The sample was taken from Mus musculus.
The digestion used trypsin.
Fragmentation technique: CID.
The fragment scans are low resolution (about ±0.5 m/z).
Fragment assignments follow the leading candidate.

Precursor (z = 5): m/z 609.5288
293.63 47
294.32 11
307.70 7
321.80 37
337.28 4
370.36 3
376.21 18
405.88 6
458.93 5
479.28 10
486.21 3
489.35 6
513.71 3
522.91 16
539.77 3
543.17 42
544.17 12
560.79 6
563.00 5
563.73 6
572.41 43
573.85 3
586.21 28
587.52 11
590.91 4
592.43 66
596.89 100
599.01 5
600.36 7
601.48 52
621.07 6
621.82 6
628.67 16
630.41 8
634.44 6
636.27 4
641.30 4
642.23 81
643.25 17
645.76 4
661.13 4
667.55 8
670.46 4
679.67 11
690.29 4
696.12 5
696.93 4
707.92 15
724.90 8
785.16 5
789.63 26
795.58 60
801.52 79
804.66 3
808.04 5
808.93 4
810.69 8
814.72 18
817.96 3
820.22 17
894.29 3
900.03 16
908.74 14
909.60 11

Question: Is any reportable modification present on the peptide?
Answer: Yes, as follows: a TMT 6/10/11-plex tag on the N-terminus and a TMT 6/10/11-plex tag on K27.

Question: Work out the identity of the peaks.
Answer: 293.63 [y3^2]; 321.80 [b6^2]; 376.21 [y1]; 479.28 [b9^2]; 486.21 [b4]; 489.35 [y2]; 522.91 [y8^2]; 543.17 [b5]; 544.17 [b5 13C]; 572.41 [y9^2]; 586.21 [y3]; 628.67 [y10^2]; 642.23 [b6]; 643.25 [b6 13C]; 707.92 [y12^2]; 724.90 [b14-18^2]; 789.63 [y13^2]; 817.96 [y14^2]

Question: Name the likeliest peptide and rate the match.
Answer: (+229.16)-AGGAGVPAFYTSTGYGTLVQEGGSPIK(+229.16)
Assignment confidence: firm
Next best: none close

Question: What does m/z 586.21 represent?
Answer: The peak at m/z 586.21 is assigned to y3, which represents the last 3 residues (PIK), charge 1+.

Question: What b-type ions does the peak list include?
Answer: b4, b5, b6 and b9.

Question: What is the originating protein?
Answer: Succinyl-CoA:3-ketoacid coenzyme A transferase 1, mitochondrial (Oxct1, Q9D0K2), residues 147 to 173.